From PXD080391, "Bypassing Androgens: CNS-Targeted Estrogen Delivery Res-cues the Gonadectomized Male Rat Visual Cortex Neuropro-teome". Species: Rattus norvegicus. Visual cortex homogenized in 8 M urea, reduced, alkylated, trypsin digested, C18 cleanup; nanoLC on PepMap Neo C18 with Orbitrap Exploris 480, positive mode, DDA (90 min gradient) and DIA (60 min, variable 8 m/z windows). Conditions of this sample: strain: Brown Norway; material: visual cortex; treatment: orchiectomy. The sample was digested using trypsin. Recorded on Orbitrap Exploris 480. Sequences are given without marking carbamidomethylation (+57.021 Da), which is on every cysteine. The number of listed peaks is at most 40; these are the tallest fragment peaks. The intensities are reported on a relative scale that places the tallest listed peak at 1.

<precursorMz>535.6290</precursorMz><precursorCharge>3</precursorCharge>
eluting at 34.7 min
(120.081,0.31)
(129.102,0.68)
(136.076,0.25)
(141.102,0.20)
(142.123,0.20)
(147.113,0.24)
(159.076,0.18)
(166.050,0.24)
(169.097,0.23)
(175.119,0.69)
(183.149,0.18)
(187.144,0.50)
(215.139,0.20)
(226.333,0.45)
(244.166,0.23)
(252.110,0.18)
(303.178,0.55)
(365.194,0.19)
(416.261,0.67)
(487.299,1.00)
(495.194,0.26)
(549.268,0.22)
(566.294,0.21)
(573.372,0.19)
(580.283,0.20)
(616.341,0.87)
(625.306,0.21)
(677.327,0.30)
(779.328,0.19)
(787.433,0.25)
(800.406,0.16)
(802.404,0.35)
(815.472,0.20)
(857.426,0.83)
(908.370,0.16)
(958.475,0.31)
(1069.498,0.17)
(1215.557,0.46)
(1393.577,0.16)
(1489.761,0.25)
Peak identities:
| m/z | ion |
|---|---|
| 147.113 | y1 |
| 573.372 | y5 |
| 815.472 | y7 |
| 549.268 | b5 |
| 677.327 | b6 |
| 129.102 | y1-H2O |
| 169.097 | b2-NH3 |
| 120.081 | Imm-F |
Call: KGTDFQLNQLQGKK (very likely)
Modified residues: none; Calculated mass: 1603.8682 Da; Error: -1.9 ppm; Bonds covered: 5 of 13; Neutral mass: 1603.865 Da; Order not shown by the fragments: K1-F5, N8-Q9, L10-K13